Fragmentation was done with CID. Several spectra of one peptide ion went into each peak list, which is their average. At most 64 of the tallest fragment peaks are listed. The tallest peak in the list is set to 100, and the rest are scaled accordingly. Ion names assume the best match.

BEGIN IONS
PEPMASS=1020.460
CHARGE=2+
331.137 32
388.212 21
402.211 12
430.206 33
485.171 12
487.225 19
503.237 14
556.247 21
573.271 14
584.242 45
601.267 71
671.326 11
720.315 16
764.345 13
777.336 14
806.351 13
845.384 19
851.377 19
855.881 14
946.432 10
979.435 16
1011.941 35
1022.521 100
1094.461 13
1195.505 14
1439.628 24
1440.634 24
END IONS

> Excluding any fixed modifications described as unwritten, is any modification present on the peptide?
Affirmative: carbamidomethylation on C2.

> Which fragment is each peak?
y4 (388.212), y5 +D (503.237), y7 +NF (764.345), y8 +S (851.377), y9 +Q (979.435), y10 +D (1094.461), y11 +T (1195.505), y13 +PF (1439.628), y13(2+) (720.315), y14(2+) +N (777.336), b3 +GC[Carbamidomethyl]L (331.137), b4 +V (430.206), b5 +G (487.225), b6 +N (601.267), b8 +PF (845.384), b9 +T (946.432), b6-NH3 (584.242), a4 (402.211), a6 (573.271), parent-NH3(2+) (1011.941), y13 M+1 (1440.634)

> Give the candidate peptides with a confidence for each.
GC[Carbamidomethyl]LVGNPFTDQSNFDGPSK
ID confidence: 99%

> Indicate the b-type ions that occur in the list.
b3, b4, b5, b6, b8 and b9.

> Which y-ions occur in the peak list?
y4, y5, y7, y8, y9, y10, y11, y13 and y14.